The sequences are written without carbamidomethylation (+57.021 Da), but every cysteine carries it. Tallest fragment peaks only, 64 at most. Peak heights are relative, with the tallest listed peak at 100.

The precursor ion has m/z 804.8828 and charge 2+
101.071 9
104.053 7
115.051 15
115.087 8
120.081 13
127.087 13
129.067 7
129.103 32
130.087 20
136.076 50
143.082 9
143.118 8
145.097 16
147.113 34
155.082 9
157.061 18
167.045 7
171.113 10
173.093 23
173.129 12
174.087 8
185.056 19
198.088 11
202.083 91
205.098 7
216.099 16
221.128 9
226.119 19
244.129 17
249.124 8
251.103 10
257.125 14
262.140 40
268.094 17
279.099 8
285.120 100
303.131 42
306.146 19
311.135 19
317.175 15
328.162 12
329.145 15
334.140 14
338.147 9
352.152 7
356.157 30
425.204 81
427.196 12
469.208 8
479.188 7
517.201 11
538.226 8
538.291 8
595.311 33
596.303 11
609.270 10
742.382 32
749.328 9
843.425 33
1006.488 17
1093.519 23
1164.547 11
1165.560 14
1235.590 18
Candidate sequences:
#1 SNTAAASYTFGIYDK (prob. 99%)
Monoisotopic mass: 1607.7468 Da
Intensity explained: 79%
Bond coverage: 13 of 14
Precursor neutral mass: 1607.751 Da
Residues the ladder does not order: S1-N2
Fragment matches: 147.113 is y1 | 262.140 is y2 | 425.204 is y3 | 538.291 is y4 | 595.311 is y5 | 742.382 is y6 | 843.425 is y7 | 1006.488 is y8 | 1093.519 is y9 | 1164.547 is y10 | 1235.590 is y11 | 202.083 is b2 | 303.131 is b3 | 129.103 is y1-H2O | 130.087 is y1-NH3 | 244.129 is y2-H2O | 185.056 is b2-NH3 | 285.120 is b3-H2O | 356.157 is b4-H2O | 427.196 is b5-H2O | 174.087 is a2 | 115.087 is int(AA-CO) | 143.082 is int(AA) | 143.118 is int(GI-CO) | 145.097 is int(TA-CO) | 155.082 is int(TA-H2O) | 171.113 is int(GI) | 173.093 is int(TA) | 198.088 is int(NT-H2O) | 205.098 is int(FG) | 216.099 is int(NT) | 221.128 is int(TF-CO) | 249.124 is int(TF) | 251.103 is int(SY) | 279.099 is int(YD) | 306.146 is int(TFG) | 334.140 is int(SYT-H2O) | 352.152 is int(SYT) | 469.208 is int(YTFG) | 120.081 is F immonium | 136.076 is Y immonium | 1165.560 is y10+i

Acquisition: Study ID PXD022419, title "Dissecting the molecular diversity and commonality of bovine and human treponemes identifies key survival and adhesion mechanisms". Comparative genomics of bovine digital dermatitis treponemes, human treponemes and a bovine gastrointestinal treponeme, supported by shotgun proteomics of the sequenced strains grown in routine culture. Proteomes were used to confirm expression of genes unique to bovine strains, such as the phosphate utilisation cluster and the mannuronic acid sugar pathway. The sample: material: cell pellet. The peptides result from digestion with trypsin. Measured on Q Exactive.